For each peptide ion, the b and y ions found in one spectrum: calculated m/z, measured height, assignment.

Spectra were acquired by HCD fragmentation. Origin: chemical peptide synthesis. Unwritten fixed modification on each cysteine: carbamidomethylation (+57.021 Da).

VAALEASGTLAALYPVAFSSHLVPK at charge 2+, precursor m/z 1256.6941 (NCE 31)
147.11 8 y1
171.11 22 b2
242.15 65 b3
244.17 65 y2
343.23 14 y3
355.23 19 b4
484.28 33 b5
555.31 28 b6
593.38 14 y5
642.35 12 b7
680.41 13 y6
699.37 14 b8
767.44 20 y7
800.41 23 b9
913.50 18 b10
914.51 22 y8
984.54 24 b11
985.55 35 y9
1055.57 18 b12
1168.66 7 b13
1181.67 100 y11
1331.72 4 b14
1344.73 53 y12
1457.82 26 y13
1528.85 32 y14
1599.89 22 y15
1712.97 8 y16
1871.04 6 y18
1958.07 3 y19

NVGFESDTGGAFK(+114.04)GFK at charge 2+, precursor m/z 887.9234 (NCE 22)
147.11 8 y1
214.12 17 b2
271.14 14 b3
351.20 22 y3
418.21 10 b4
547.25 19 b5
593.34 11 y4
634.28 6 b6
679.32 8 y12^2+
740.41 13 y5
749.31 9 b7
752.86 9 y13^2+
781.37 100 y14^2+
830.90 24 y15^2+
850.36 7 b8
868.47 8 y7
925.49 25 y8
1026.54 21 y9
1141.56 19 y10
1228.60 35 y11
1357.64 19 y12
1424.64 14 b13
1561.73 14 y14

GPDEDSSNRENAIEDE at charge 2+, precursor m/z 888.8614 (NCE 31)
148.06 53 y1
155.08 23 b2
263.09 73 y2
270.11 70 b3
392.13 40 y3
399.15 30 b4
479.70 2 b9^2+
505.21 15 y4
514.18 30 b5
544.22 4 b10^2+
576.25 5 y5
601.24 29 b11^2+
636.76 100 b12^2+
690.29 2 y6
693.30 20 b13^2+
757.82 18 b14^2+
802.28 2 b8
815.33 23 b15^2+
819.34 2 y7
860.35 3 y15^2+
958.39 16 b9
975.44 9 y8
1087.43 18 b10
1089.48 12 y9
1176.51 18 y10
1201.47 29 b11
1263.54 34 y11
1272.51 68 b12
1378.57 25 y12
1385.59 72 b13
1507.61 9 y13
1514.64 13 b14
1622.64 10 y14
1629.66 2 b15

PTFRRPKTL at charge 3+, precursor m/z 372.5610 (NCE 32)
132.10 30 y1
199.11 13 b2
229.65 5 y4^2+
233.15 14 y2
329.69 7 b5^2+
361.24 4 y3
378.22 3 b6^2+
442.27 38 b7^2+
458.30 20 y4
459.29 24 y7^2+
492.79 18 b8^2+
509.81 100 y8^2+
658.38 10 b5

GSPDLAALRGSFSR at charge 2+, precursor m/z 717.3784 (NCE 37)
175.12 24 y1
357.14 5 b4
470.22 3 b5
482.77 5 y9^2+
496.25 5 y4
539.31 100 y10^2+
553.27 22 y5
645.35 19 y12^2+
688.87 3 y13^2+
881.48 3 b9
1259.64 5 b13

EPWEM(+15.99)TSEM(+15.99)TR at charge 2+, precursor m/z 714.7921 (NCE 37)
175.12 39 y1
227.10 13 b2
276.17 32 y2
413.18 16 b3
423.20 29 y3
552.24 35 y4
639.28 77 y5
650.27 13 y10^2+
740.32 100 y6
887.36 42 y7
1016.40 32 y8
1202.48 16 y9